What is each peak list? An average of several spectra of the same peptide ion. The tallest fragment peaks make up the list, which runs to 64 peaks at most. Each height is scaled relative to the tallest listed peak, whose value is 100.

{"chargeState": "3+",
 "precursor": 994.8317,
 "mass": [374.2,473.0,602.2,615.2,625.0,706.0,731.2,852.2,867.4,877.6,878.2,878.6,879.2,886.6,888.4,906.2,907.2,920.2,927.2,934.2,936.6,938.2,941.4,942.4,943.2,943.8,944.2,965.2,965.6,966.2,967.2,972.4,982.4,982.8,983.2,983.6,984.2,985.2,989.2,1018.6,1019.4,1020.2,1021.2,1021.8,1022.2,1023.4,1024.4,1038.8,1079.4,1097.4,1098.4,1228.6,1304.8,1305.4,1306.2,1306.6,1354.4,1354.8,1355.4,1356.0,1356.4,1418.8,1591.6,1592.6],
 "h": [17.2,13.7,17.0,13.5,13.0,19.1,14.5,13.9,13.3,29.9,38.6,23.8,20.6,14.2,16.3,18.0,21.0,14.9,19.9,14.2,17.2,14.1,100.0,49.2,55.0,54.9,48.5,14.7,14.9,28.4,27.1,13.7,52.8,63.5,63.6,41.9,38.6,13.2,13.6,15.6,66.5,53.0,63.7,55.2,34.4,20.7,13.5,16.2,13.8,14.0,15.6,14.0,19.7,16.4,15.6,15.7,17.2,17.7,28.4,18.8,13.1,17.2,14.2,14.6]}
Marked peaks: y3 +VQK (374.2), y5 +EV (602.2), y6 +E (731.2), y8 +PI (941.4), y10 +VG (1097.4), y11 +M (1228.6), y16^2 (934.2), y17^2 +P (982.8), b10 (1019.4), b15 (1591.6), b16^2 +Y (878.2), b17^2 +M (943.2), b19^2 +VG (1021.2), b24^2 (1305.4), b25^2 +V (1354.8), b26^2 +Q (1418.8), b9-H2O (888.4), prec-H2O^3 (989.2), y8 isotope (942.4), b15 isotope (1592.6)
Candidate sequences:
#1 SILGGEYDALPEQAFYMVGPIEEVVQK 90%
Modifications: none
Elemental formula: C136H208N30O43S
Monoisotopic mass: 2981.4732 Da
Cleavages seen: 11 of 26
Residues whose order the peaks leave open: S1-L10, E12-F15, V18-G19, P20-I21, E23-V24

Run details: The specimen is from Danio rerio. The fragmentation method was CID. Fragments were measured at unit resolution, so match them within 0.5 m/z.